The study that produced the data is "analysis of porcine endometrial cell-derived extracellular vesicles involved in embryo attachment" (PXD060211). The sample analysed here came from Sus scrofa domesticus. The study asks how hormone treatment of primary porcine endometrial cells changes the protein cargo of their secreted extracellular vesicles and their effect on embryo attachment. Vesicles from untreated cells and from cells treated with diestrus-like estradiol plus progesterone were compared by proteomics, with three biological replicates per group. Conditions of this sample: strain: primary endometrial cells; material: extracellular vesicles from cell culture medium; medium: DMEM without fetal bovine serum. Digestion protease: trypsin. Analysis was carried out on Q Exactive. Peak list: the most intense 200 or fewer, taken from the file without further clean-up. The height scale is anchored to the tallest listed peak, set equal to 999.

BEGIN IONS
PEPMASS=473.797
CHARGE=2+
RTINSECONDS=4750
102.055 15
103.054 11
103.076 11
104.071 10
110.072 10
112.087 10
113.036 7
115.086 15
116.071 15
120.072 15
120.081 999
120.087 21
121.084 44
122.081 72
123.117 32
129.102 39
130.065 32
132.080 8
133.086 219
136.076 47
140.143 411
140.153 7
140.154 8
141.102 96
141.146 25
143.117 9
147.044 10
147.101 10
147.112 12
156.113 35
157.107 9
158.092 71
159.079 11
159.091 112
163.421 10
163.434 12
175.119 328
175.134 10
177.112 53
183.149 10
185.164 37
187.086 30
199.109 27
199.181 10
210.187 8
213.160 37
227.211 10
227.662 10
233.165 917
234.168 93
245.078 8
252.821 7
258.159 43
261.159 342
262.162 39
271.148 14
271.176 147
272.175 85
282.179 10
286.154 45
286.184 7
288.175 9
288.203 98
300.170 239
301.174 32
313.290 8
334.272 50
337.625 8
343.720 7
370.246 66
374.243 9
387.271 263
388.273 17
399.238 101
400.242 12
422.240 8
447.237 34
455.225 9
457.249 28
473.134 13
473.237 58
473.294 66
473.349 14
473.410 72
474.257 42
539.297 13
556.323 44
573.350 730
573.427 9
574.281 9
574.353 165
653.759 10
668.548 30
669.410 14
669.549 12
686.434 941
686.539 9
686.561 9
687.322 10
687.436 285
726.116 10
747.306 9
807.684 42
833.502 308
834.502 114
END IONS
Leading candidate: LFLWVLR
Match confidence: 99%
Alternatives: none
Share of listed intensity explained: 74%
Cleavages seen: 6 of 6
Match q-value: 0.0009
Precursor neutral mass: 945.579 Da
Fragment ions:
112.087 → Imm-R-NH3
120.081 → Imm-F
121.084 → Imm-F 13C
157.107 → y1-H2O
158.092 → y1-NH3
159.091 → Imm-W
175.119 → y1
185.164 → internal-VL-CO
213.160 → internal-VL
233.165 → a2
234.168 → a2 13C
258.159 → internal-WV-CO
261.159 → b2
262.162 → b2 13C
271.176 → y2-NH3
272.175 → internal-LW-CO
286.154 → internal-WV
288.203 → y2
300.170 → internal-LW
301.174 → internal-LW 13C
343.720 → y5 2+
370.246 → y3-NH3
374.243 → b3
387.271 → y3
388.273 → y3 13C
399.238 → internal-LWV
400.242 → internal-LWV 13C
447.237 → internal-FLW
556.323 → y4-NH3
573.350 → y4
574.353 → y4 13C
669.410 → y5-NH3
686.434 → y5
833.502 → y6
834.502 → y6 13C